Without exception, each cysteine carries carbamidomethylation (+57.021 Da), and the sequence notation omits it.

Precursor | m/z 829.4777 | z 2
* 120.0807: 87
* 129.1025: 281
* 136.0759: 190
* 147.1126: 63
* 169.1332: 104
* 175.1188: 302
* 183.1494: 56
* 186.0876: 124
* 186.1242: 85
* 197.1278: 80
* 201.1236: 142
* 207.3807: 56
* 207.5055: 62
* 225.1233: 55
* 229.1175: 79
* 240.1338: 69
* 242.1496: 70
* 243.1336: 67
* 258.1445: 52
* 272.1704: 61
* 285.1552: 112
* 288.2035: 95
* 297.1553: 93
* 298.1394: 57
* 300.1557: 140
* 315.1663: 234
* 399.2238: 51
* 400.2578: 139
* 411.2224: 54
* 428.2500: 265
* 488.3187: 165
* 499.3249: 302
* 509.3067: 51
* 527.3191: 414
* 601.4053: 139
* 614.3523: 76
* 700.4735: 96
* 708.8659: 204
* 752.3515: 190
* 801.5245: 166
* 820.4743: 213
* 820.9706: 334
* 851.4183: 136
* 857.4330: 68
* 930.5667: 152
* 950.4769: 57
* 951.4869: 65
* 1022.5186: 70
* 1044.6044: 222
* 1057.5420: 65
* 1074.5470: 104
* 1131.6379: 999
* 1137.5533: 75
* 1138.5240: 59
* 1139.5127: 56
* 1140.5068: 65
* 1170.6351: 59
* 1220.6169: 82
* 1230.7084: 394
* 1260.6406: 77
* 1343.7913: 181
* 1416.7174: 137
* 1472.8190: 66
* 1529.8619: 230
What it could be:
- KGELVSNETVLSILR: 0.99
PTMs: none; Formula: C72H128N20O24; Calculated mass: 1656.9410 Da; Cleavages seen: 13 of 14; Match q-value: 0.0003; Protein: Adenylate kinase (PSYICH_LOCUS9274, A0A9P0GFB1); Measured neutral mass: 1656.941 Da; Order not shown by the fragments: S12-I13
What each peak is:
m/z 1131.64: y10
m/z 527.32: b5
m/z 1230.71: y11
m/z 820.97: prec-NH3²⁺
m/z 499.32: a5
m/z 175.12: y1
m/z 428.25: b4
m/z 315.17: b3
m/z 1529.86: y14
m/z 1044.60: y9
m/z 820.47: prec-H2O²⁺
m/z 1343.79: y12
m/z 801.52: y7
m/z 488.32: y4
m/z 930.57: y8
m/z 201.12: internal TV
m/z 300.16: internal GEL
m/z 400.26: a4
m/z 601.41: y5
m/z 700.47: y6
m/z 288.20: y2
m/z 297.16: b3-H2O
m/z 186.12: b2
m/z 614.35: b6
m/z 857.43: b8
m/z 243.13: internal EL
m/z 1472.82: y13
m/z 1057.54: b10
m/z 1170.64: b11
m/z 298.14: b3-NH3
m/z 225.12: internal EL-H2O
m/z 411.22: b4-NH3
m/z 509.31: b5-H2O
m/z 399.22: internal GELV

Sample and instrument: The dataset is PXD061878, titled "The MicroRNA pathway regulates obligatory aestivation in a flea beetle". The sample analysed here came from Psylliodes chrysocephalus. Sample conditions: material: whole body, adult females (pool of 4). The peptides come from proteins digested with trypsin. Run on Q Exactive, fragmented with HCD.